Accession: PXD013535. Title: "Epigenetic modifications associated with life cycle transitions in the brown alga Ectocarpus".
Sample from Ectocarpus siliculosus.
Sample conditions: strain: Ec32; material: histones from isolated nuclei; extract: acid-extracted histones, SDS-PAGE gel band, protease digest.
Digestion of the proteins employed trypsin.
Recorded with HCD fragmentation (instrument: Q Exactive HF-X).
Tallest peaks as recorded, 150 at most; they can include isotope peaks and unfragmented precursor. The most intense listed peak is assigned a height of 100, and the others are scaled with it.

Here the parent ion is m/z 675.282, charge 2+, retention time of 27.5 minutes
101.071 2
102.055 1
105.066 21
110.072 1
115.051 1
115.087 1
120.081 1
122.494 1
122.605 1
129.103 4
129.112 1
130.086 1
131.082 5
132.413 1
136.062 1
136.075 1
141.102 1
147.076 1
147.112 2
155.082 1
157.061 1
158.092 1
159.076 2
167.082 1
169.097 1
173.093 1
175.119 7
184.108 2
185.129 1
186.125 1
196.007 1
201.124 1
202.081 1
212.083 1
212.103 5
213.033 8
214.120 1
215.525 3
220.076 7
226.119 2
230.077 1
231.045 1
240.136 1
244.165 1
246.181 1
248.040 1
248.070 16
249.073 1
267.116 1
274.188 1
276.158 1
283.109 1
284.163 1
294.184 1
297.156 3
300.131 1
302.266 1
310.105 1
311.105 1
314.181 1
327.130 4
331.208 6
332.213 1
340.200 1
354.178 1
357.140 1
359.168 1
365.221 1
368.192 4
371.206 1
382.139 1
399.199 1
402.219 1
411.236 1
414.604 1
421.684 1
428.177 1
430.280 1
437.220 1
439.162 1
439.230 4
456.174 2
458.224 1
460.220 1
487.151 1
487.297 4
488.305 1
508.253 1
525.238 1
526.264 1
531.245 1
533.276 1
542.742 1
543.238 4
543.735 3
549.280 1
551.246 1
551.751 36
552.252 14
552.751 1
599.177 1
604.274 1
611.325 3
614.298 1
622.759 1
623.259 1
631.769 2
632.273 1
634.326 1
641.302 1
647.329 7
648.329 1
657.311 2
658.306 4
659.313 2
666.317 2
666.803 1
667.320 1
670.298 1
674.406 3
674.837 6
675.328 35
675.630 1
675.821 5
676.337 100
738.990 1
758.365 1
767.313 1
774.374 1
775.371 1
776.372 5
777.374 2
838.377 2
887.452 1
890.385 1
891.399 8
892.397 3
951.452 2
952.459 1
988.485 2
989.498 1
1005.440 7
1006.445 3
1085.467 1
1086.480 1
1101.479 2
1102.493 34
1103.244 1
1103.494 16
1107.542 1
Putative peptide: SC[Carbamidomethyl]PNDEC[Carbamidomethyl]GVGVR, 99%
Modified residues: carbamidomethylation on C2 and carbamidomethylation on C7 | Elemental formula: C51H84N18O21S2 | Cleavages seen: 11 of 11 | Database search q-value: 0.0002 | Species: Ectocarpus siliculosus | Neutral mass: 1348.549 Da | Residues the ladder does not order: none
Peak assignments:
175.119: y1 +R
274.188: y2 +V
331.208: y3 +G
430.280: y4 +V
487.297: y5 +G
647.329: y6 +C[Carbamidomethyl]
776.372: y7 +E
891.399: y8 +D
1005.440: y9 +N
1102.493: y10 +P
551.751: y10(2+)
631.769: y11(2+) +C[Carbamidomethyl]
248.070: b2 +SC[Carbamidomethyl]
158.092: y1-17
314.181: y3-17
758.365: y7-18
1085.467: y10-17
542.742: y10-18(2+)
543.238: y10-17(2+)
622.759: y11-18(2+)
220.076: a2
184.108: int PN-28
202.081: int ND-28
212.103: int PN
214.120: int GVG
230.077: int ND
327.130: int PND
456.174: int PNDE
102.055: imm E
129.112: imm R
249.073: b2+i
332.213: y3+i
488.305: y5+i
543.735: y10-17(2+)+i
552.252: y10(2+)+i
552.751: y10(2+)+2i
623.259: y11-18(2+)+i
632.273: y11(2+)+i
648.329: y6+i
777.374: y7+i
892.397: y8+i
1006.445: y9+i
1103.494: y10+i